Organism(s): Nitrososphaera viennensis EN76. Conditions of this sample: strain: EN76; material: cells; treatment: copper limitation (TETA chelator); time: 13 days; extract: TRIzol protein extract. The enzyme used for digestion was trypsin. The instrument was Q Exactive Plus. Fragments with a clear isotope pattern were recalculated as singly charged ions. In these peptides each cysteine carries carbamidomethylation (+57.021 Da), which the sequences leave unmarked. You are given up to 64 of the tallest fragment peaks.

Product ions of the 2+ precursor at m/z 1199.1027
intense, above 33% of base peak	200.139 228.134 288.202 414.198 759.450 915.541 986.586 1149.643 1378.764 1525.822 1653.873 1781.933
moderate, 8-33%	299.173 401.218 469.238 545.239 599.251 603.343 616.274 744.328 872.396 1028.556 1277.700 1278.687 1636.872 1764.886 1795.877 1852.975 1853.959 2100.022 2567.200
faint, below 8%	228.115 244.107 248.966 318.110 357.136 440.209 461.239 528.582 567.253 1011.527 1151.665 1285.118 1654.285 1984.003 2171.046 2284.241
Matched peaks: y6 603.34, y7 759.45, y9 915.54, y10 986.59, y11 1149.64, y12 1277.70, y13 1378.76, y14 1525.82, y15 1653.87, y16 1781.93, y17 1852.98, y18 1984.00, b2 228.13, b3 299.17, b4 414.20, b5 545.24, b6 616.27, b7 744.33, b8 872.40, y15-NH3 1636.87, y16-NH3 1764.89, b6-NH3 599.25, a2 200.14, internal-ADM 318.11, internal-PFGV 401.22
Best hit: NIADMAQQFTQYAGVRPFGVAL
Confidence: near certain, 99%
Molecular formula: C108H165N29O31S | Calculated monoisotopic mass: 2396.1947 Da | Error: -1.6 ppm | Matched intensity: 78% | Bonds covered: 14 of 21 | Termini: one end was not made by the enzyme